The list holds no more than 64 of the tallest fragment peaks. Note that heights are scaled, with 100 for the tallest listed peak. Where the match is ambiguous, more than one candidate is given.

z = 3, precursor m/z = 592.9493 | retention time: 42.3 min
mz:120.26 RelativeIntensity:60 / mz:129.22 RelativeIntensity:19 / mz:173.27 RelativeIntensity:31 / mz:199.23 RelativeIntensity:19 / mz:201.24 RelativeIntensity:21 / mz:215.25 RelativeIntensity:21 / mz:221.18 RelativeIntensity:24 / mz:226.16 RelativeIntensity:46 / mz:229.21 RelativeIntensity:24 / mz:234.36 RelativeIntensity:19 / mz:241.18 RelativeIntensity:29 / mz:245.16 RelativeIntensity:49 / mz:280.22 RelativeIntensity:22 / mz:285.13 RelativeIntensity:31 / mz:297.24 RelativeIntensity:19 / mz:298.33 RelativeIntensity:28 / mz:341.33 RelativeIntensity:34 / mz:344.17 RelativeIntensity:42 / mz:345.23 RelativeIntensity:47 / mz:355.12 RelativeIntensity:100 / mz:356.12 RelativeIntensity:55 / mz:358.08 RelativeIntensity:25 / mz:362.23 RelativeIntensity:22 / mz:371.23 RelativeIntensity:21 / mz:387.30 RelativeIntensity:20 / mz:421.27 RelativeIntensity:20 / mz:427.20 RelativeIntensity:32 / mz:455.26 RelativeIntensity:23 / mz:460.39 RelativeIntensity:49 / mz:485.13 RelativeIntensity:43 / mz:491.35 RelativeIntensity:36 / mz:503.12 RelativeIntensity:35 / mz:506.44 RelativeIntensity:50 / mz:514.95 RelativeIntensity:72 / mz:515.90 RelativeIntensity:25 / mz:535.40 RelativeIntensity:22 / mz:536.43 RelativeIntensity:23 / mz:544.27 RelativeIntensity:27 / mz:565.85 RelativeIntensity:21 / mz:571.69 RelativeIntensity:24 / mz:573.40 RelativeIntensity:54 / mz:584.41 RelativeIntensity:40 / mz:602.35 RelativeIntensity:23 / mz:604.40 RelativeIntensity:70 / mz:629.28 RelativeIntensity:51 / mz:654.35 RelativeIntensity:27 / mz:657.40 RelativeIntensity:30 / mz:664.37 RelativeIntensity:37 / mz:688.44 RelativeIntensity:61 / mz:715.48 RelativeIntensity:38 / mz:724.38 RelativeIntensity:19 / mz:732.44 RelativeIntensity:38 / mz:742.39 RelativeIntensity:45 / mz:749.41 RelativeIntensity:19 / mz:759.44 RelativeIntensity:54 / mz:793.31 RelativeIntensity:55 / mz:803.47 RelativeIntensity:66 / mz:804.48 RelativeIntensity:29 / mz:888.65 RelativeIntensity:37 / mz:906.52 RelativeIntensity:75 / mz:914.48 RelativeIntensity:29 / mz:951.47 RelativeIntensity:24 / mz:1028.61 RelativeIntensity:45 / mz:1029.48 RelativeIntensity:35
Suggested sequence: EEDEVFPQAQLEQSK, 99%
Modifications: none
Formula: C76H117N19O30
Calculated mass: 1775.8214 Da
Error: +2.6 ppm
Share of listed intensity explained: 28%
Backbone bonds with an ion: 9 of 14
Protein match: Tetratricopeptide repeat protein 36 (TTC36, A6NLP5)
Protein positions: 38-52
Protein's organism: Homo sapiens
Order taken from the database: E1-E4, P7-Q8, S14-K15
Peaks accounted for:
120.26,immonium F
129.22,y1-H2O
234.36,y2
241.18,b2-H2O
362.23,y3
491.35,y4
503.12,b4
514.95,y9++
602.35,b5
604.40,y5
732.44,y6
749.41,b6
803.47,y7
804.48,y7 M+1
914.48,y8-NH3
1028.61,y9
1029.48,y9 M+1

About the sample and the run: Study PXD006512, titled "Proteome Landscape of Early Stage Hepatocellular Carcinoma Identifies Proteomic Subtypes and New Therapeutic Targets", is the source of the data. Sample source (organism): Homo sapiens. The protein sample was treated with trypsin for digestion. Instrument and fragmentation method: Orbitrap Fusion, HCD. Fragments were measured at unit resolution, so match them within 0.5 m/z.